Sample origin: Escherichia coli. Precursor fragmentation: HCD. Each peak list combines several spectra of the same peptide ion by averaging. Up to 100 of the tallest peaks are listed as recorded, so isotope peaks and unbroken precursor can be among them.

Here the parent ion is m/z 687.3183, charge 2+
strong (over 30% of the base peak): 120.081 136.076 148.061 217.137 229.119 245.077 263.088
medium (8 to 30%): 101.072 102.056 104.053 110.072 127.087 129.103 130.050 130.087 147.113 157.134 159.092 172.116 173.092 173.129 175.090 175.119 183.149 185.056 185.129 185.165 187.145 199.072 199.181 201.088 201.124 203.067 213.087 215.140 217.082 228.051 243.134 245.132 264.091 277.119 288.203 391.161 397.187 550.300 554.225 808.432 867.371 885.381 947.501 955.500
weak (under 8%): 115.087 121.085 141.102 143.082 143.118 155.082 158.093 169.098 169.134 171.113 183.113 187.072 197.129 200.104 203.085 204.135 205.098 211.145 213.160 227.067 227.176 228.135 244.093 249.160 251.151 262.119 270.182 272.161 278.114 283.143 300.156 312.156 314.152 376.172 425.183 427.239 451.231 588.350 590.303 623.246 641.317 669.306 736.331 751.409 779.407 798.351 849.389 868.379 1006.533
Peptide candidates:
* MIYGGFESIIDE [firm]
Modifications: none
Formula: C62H92N12O21S
Intensity explained: 41%
Cleavages seen: 7 of 11
Taxon: Escherichia coli
Order taken from the database: M1-I2, Y3-F6
Marked peaks:
148.061	y1 +E
263.088	y2 +D
376.172	y3 +I
245.132	b2 +MI
669.306	b6
798.351	b7 +E
885.381	b8 +S
130.050	y1-H2O
245.077	y2-H2O
867.371	b8-H2O
217.137	a2
641.317	a6
262.119	internal GGF
278.114	internal YGG
391.161	internal GGFE
425.183	internal YGGF
102.056	Imm-E
104.053	Imm-M
120.081	Imm-F
136.076	Imm-Y
121.085	Imm-F+i
264.091	y2+i
868.379	b8-H2O+i